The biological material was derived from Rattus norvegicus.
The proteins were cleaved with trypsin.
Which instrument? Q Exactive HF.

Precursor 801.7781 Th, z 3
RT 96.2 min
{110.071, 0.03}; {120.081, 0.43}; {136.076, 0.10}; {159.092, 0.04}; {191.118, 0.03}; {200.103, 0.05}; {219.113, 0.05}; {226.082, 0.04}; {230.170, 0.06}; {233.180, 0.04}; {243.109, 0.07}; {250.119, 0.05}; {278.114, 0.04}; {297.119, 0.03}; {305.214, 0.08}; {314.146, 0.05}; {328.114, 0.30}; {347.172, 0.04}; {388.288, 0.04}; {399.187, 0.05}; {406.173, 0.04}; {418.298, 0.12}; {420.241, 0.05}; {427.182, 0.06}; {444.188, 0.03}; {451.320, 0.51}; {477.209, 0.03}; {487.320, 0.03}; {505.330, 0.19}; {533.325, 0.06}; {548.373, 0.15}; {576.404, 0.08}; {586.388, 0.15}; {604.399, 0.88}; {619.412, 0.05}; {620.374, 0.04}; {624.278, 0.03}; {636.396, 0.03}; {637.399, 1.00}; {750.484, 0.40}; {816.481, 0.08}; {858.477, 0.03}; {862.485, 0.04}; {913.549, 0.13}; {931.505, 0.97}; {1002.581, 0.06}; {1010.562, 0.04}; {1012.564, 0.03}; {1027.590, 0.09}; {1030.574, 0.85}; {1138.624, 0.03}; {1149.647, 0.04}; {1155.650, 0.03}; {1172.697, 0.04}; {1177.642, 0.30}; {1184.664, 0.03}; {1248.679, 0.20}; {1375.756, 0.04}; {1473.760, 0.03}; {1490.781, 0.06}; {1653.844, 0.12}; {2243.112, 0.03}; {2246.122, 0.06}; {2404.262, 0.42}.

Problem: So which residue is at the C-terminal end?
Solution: It is lysine (K).

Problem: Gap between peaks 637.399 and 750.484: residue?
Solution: The residue matching the gap of 113.085 is leucine or isoleucine (L/I), residue mass 113.084.

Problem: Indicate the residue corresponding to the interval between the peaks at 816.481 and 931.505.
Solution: Gap of 115.024 observed, consistent with residue mass 115.027 for aspartate (D).

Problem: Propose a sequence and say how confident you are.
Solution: (tmtpro)-LSVPDDVFAQNYIWK(tmtpro) (firm, 99%)

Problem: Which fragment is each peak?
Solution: y(2)+ (637.399) | b(6)+ (931.505) | b(3)+ (604.399) | b(7)+ (1030.574) | y(1)+ (451.320) | imm F (120.081) | y(3)+ (750.484) | internal PDD (328.114) | b(8)+ (1177.642) | b(9)+ (1248.679) | b(2)+ (505.330) | b(3)-H2O+ (586.388) | y(4)+ (913.549) | b(1)+ (418.298) | b(12)+ (1653.844) | imm Y (136.076) | y(5)+ (1027.590) | intact tag (305.214) | a(3)+ (576.404) | b(5)+ (816.481) | internal QN (243.109) | b(11)+ (1490.781) | internal VPDD (427.182) | a(7)+ (1002.581) | internal NY-CO (250.119) | internal FA (219.113) | internal AQ (200.103) | internal SVPD (399.187) | internal AQN (314.146) | imm W (159.092) | internal QNY (406.173) | a(8)+ (1149.647) | internal FAQ (347.172) | y(5)-NH3+ (1010.562) | internal NY (278.114) | y(2)-NH3+ (620.374) | internal FA-CO (191.118) | b(7)-H2O+ (1012.564) | b(2)-H2O+ (487.320) | internal AQNY (477.209) | b(11)-NH3+ (1473.760) | y(6)+ (1155.650) | y(6)-NH3+ (1138.624)

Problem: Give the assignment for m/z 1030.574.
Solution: The peak at m/z 1030.574 is assigned to b(7)+, which represents the first 7 residues (LSVPDDV), charge 1+.

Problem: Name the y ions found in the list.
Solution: y1, y2, y3, y4, y5 and y6.

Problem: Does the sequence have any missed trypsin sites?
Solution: It has none.

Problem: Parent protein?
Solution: CUB and sushi domain-containing protein 3 (Csmd3, A0A8I6A4X5), residues 3484 to 3498; number of other genes with the same peptide: 1.